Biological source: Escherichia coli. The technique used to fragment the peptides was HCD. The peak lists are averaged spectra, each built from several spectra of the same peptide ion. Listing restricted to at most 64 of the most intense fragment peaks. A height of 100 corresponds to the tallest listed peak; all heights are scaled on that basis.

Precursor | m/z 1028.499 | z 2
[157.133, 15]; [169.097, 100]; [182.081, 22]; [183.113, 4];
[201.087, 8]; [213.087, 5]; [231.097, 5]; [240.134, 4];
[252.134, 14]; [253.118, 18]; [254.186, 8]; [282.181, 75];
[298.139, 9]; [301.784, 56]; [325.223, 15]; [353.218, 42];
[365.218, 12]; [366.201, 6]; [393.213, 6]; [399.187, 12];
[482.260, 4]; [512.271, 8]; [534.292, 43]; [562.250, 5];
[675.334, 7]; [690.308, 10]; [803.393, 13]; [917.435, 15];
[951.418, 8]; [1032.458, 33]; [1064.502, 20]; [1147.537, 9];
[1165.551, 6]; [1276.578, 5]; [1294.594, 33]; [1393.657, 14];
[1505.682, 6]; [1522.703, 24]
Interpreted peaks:
* 182.081 = y1
* 253.118 = y2
* 366.201 = y3
* 534.292 = y5
* 512.271 = b5
* 675.334 = b6
* 803.393 = b7
* 917.435 = b8
* 1064.502 = b9
* 1165.551 = b10
* 1294.594 = b11
* 1393.657 = b12
* 1522.703 = b13
* 365.218 = b4-H2O
* 1147.537 = b10-H2O
* 1276.578 = b11-H2O
* 1505.682 = b13-NH3
* 282.181 = int(PAL)
* 298.139 = int(EPA)
* 353.218 = int(PALA)
* 399.187 = int(PTAE)
* 562.250 = int(PTAEY)
* 690.308 = int(PTAEYQ)
Interpretation: IPTAEYQNFTEVEPALAY [very high, 99%]
Theoretical neutral mass: 2054.9837 Da; Matched intensity: 59%; Cleavages seen: 12 of 17; From protein: Phosphoribosylamine--glycine ligase (purD, P15640)